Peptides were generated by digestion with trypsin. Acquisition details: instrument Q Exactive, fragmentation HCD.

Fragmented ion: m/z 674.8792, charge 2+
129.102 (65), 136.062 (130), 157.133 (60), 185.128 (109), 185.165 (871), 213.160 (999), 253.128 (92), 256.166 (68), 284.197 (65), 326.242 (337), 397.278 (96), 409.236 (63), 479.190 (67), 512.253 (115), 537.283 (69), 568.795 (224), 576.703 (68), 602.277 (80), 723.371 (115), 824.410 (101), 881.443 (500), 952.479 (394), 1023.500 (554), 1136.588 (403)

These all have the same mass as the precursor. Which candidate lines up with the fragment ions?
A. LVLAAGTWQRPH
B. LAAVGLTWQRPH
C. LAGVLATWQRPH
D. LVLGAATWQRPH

Choice A, LVLAAGTWQRPH. b and y ions matched in the spectrum: 14 for A, 7 for B, 6 for C and 11 for D.

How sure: firm
Peak identities:
- 253.128: y2
- 409.236: y3
- 537.283: y4
- 723.371: y5
- 824.410: y6
- 881.443: y7
- 952.479: y8
- 1023.500: y9
- 512.253: y9 2+
- 1136.588: y10
- 568.795: y10 2+
- 213.160: b2
- 326.242: b3
- 397.278: b4
- 185.165: a2
- 157.133: int(LA-CO)
- 185.128: int(LA)
- 256.166: int(LAA)
- 284.197: int(VLA)